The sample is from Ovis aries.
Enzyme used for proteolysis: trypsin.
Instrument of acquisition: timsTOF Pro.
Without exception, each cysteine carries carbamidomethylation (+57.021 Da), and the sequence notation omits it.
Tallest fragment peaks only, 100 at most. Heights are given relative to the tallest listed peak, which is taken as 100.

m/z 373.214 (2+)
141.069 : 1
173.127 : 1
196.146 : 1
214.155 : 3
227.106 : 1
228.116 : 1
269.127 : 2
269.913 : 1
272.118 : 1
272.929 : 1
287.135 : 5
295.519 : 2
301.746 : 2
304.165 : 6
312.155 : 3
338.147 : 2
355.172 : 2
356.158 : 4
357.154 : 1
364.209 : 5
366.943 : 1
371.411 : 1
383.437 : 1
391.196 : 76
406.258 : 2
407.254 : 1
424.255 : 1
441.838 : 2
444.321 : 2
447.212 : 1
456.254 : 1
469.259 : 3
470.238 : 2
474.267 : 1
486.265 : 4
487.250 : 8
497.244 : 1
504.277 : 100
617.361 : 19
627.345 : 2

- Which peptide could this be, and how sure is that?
  AVALSER - 0.85

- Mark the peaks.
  [(304.165, "y2"), (391.196, "y3"), (504.277, "y4"), (287.135, "y2-NH3"), (486.265, "y4-H2O"), (487.250, "y4-NH3"), (424.255, "b5-H2O"), (214.155, "a3"), (364.209, "precursor-H2O²⁺")]

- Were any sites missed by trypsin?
  No, none.

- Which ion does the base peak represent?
  At m/z 504.277: y4, corresponding to the last 4 residues (LSER), charge 1+.